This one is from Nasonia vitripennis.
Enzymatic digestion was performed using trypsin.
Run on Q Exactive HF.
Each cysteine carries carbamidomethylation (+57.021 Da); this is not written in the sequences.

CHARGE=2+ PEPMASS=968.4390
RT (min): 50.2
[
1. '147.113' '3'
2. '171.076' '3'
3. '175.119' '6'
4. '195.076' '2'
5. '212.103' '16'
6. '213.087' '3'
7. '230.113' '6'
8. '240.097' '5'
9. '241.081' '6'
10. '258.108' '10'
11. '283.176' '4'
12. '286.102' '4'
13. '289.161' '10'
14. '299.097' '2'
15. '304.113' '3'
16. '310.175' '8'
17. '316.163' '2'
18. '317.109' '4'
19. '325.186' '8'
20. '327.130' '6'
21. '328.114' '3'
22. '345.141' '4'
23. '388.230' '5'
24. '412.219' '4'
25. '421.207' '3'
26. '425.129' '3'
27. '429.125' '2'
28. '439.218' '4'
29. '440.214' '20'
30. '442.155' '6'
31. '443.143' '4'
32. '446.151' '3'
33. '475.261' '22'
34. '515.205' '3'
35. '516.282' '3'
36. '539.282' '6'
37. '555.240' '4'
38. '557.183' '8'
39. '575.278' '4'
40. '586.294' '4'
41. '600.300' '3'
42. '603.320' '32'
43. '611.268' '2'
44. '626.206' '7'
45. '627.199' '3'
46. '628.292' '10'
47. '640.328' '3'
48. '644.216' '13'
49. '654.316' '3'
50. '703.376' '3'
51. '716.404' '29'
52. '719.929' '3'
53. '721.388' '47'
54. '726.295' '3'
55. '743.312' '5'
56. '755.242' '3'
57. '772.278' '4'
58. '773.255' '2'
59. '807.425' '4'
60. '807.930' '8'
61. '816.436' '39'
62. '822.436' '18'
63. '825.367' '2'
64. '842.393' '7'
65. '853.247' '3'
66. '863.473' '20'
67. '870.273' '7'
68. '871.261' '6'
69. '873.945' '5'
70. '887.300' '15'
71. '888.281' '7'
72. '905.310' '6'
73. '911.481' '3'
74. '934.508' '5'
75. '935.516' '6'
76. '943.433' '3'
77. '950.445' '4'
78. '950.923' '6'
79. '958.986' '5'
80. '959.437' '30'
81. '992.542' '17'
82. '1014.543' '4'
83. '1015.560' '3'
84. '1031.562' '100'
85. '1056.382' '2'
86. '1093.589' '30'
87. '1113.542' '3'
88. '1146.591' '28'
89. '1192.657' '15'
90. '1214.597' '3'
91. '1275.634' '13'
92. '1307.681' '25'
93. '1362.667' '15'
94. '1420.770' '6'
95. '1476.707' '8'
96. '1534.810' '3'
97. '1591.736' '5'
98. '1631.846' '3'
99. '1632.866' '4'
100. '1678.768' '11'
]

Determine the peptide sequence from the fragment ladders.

In neutral form, the 2+ precursor at m/z 968.4390 has a mass of 1934.863 Da.

Reading the y ions from the C-terminus, with water plus a proton (19.018) as the start:
y1 175.119: +156.101 = R
y2 289.161: +114.042 = N
y3 388.230: +99.069 = V
y4 475.261: +87.031 = S
y5 603.320: +128.059 = Q
y6 716.404: +113.084 = L/I
y7 863.473: +147.069 = F
y8 934.508: +71.035 = A
y9 1031.562: +97.054 = P
y10 1146.591: +115.029 = D
y11 1275.634: +129.043 = E
y12 1362.667: +87.033 = S
y13 1476.707: +114.040 = N
y14 1591.736: +115.029 = D
y15 1678.768: +87.032 = S
From the last y ion up to MH+: 257.10 = a gap that fits A + W, or C(+57.02) + P, or E + Q (order open)

b-ion series, N-terminus onward, starting at 1.007 (a proton):
b2 258.108: +257.101 = a gap that fits A + W, or C(+57.02) + P, or E + Q (order open)
b3 345.141: +87.033 = S
b? 905.310: +560.169 = an unresolved gap

Partial sequence: <257.101>SDNSEDPAFLQSVNR. Each L may be isoleucine.

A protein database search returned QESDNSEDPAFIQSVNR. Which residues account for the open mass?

257.101 = QE (calculated 257.101)
Peptide mass: 1934.861 Da (calculated).

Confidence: 99%
Explained peaks: 175.119 is y1; 289.161 is y2; 388.230 is y3; 475.261 is y4; 603.320 is y5; 716.404 is y6; 863.473 is y7; 934.508 is y8; 1031.562 is y9; 516.282 is y9 2+; 1146.591 is y10; 1275.634 is y11; 1362.667 is y12; 1476.707 is y13; 1591.736 is y14; 1678.768 is y15; 258.108 is b2; 345.141 is b3; 905.310 is b8; 586.294 is y5-NH3; 1014.543 is y9-NH3; 240.097 is b2-H2O; 241.081 is b2-NH3; 327.130 is b3-H2O; 328.114 is b3-NH3; 442.155 is b4-H2O; 443.143 is b4-NH3; 557.183 is b5-NH3; 644.216 is b6-NH3; 772.278 is b7-H2O; 773.255 is b7-NH3; 887.300 is b8-H2O; 888.281 is b8-NH3; 1056.382 is b10-NH3; 230.113 is a2; 959.437 is prec-H2O 2+; 213.087 is internal DP; 299.097 is internal SDN-H2O; 316.163 is internal PAF; 317.109 is internal SDN; 446.151 is internal ESDN
Likely co-fragmented peptide: STDPNLDVTGLTPGKEYK, charge 2, m/z 967.99; its peaks: 147.113 is y1; 304.113 is b3; 310.175 is y2; 439.218 is y3; 628.292 is b6; 721.388 is y6; 822.436 is y7; 842.393 is b8; 935.516 is y8; 943.433 is b9; 992.542 is y9; 1093.589 is y10; 1113.542 is b11; 1192.657 is y11; 1214.597 is b12; 1307.681 is y12; 1420.770 is y13; 1534.810 is y14